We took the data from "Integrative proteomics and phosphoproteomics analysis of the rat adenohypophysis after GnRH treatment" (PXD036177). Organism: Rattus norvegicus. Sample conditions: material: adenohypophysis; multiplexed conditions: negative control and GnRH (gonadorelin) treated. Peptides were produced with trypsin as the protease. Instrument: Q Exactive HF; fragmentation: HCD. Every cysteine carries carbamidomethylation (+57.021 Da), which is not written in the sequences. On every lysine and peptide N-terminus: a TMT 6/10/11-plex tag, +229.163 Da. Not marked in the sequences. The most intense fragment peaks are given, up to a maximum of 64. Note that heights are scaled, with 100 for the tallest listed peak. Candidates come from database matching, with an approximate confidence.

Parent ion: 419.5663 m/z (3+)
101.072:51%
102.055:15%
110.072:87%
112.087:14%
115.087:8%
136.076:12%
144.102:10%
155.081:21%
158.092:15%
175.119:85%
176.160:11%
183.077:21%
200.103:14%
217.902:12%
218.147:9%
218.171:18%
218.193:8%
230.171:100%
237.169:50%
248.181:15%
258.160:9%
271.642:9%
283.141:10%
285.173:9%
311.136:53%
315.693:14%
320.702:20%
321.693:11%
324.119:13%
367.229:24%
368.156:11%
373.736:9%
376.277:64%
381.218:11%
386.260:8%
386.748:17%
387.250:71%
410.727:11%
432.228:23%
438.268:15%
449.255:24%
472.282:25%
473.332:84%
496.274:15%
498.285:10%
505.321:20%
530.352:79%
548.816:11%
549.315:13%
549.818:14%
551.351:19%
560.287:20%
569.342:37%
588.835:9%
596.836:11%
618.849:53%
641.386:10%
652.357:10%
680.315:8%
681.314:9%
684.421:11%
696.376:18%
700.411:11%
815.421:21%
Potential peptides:
1. SDQQPPVTR - 90%
PTMs: only the fixed ones
Formula: C50[13C]4H90N15[15N]O18
Theoretical neutral mass: 1255.6724 Da
Share of listed intensity explained: 25%
Taxon: Rattus norvegicus
Neutral mass: 1255.677 Da
Fragment assignments:
* 101.072 = Imm-Q
* 112.087 = Imm-R-NH3
* 158.092 = y1-NH3
* 175.119 = y1
* 230.171 = whole tag
* 285.173 = y5^2+
* 432.228 = b2
* 472.282 = y4
* 560.287 = b3
* 569.342 = y5